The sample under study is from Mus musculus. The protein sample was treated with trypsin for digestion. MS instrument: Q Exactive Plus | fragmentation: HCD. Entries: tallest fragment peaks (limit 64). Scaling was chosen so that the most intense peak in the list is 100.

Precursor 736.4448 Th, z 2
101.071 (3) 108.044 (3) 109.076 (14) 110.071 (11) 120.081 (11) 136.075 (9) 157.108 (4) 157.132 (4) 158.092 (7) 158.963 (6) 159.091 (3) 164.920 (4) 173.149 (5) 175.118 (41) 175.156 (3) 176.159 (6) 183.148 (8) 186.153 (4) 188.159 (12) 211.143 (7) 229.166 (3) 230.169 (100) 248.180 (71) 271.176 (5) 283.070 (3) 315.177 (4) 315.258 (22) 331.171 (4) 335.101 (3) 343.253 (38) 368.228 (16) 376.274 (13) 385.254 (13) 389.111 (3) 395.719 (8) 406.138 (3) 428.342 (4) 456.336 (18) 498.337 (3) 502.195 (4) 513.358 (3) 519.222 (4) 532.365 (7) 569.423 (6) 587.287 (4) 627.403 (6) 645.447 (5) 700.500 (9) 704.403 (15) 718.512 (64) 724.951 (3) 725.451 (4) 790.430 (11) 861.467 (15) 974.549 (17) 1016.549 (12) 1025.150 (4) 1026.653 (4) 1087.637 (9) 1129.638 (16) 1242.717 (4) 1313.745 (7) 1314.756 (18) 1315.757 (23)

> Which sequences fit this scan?
#1 (tmt)-LIGNM(diox)ALLPLR (90%)

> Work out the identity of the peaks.
157.11 is y1-H2O | 158.09 is y1-NH3 | 175.12 is y1 | 230.17 is tag ion | 271.18 is y2-NH3 | 315.26 is a1 | 335.10 is GNM(diox) internal | 343.25 is b1 | 368.23 is y3-NH3 | 385.25 is y3 | 406.14 is GNM(diox)A internal | 428.34 is a2 | 456.34 is b2 | 498.34 is y4 | 513.36 is b3 | 627.40 is b4 | 790.43 is b5 | 861.47 is b6 | 974.55 is b7 | 1016.55 is y9 | 1087.64 is b8 | 1129.64 is y10

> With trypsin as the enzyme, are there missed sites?
No missed cleavages.

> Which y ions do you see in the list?
y1, y3, y4, y9 and y10.

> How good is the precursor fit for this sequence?
The theoretical value, m/z 736.4470, yields a relative error of -3.0 ppm.